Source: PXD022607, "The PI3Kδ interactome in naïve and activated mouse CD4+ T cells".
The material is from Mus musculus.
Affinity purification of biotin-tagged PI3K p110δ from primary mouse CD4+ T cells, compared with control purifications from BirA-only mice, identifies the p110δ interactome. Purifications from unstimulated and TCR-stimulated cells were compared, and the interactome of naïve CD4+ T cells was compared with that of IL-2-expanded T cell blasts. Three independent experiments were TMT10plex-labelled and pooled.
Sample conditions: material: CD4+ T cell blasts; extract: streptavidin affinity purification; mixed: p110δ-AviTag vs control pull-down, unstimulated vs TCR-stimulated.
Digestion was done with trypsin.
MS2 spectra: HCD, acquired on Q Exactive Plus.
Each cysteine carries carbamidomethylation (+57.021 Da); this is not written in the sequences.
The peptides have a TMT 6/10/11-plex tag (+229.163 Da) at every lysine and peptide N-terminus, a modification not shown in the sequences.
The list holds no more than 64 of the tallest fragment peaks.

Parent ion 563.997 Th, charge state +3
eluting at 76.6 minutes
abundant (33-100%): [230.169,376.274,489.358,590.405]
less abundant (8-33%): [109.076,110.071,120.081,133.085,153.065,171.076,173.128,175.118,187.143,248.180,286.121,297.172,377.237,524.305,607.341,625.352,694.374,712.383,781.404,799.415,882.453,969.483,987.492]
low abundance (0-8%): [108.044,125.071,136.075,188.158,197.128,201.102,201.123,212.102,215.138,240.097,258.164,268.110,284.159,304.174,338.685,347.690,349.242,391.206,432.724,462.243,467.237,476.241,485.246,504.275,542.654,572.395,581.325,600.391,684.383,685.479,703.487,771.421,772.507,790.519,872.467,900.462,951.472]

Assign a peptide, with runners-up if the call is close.
FFTSSTSLTLK
Match confidence: 99%

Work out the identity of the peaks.
imm F 120.08, int(SL-CO) 173.13, int(LT-CO) 187.14, int(LT-H2O) 197.13, int(SL) 201.12, int(LT) 215.14, tag ion 230.17, a1+ 349.24, y1+ 376.27, b1+ 377.24, y2+ 489.36, b2+ 524.31, y3-H2O+ 572.40, y3+ 590.41, b3-H2O+ 607.34, b3+ 625.35, y4-H2O+ 685.48, b4-H2O+ 694.37, y4+ 703.49, b4+ 712.38, a5+ 771.42, y5-H2O+ 772.51, b5-H2O+ 781.40, y5+ 790.52, b5+ 799.42, a6+ 872.47, b6-H2O+ 882.45, b6+ 900.46, b7-H2O+ 969.48, b7+ 987.49

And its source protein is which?
Nuclear pore complex protein Nup88 (Nup88, Q8CEC0), residues 166 to 176 (shared; other genes: 1).

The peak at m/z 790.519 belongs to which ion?
Ion y5+ is the peak at m/z 790.519: the last 5 residues (SLTLK), charge 1+.